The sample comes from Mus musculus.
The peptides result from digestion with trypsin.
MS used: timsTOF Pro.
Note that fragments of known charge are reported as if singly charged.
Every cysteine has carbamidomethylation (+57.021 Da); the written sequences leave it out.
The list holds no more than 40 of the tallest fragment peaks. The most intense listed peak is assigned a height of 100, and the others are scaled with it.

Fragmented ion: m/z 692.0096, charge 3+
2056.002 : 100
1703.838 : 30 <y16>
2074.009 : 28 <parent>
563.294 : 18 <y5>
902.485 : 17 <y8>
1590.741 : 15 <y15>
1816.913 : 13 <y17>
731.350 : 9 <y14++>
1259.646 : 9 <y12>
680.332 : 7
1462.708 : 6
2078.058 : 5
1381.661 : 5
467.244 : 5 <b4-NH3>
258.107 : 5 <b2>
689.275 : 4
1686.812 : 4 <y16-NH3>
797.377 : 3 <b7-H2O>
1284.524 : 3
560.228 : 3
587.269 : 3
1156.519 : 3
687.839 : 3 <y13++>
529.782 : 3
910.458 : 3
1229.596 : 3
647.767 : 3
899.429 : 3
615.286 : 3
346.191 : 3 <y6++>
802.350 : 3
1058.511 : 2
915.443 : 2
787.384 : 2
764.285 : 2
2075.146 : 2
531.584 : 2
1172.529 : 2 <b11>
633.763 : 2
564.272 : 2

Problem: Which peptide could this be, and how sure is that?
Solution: QEILESDGKGDPNKPSGFR
Confidence in the match: near certain
Not ruled out: none

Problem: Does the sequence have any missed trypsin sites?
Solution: The enzyme failed to cut after K9, giving a count of 1.

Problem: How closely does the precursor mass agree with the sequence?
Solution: A theoretical m/z of 692.0115 puts the error at -2.8 ppm.

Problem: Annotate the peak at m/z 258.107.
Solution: m/z 258.107 is labelled b2, which refers to the first 2 residues (QE), charge 1+.

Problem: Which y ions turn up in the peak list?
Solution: y5, y6, y8, y12, y13, y14, y15, y16 and y17.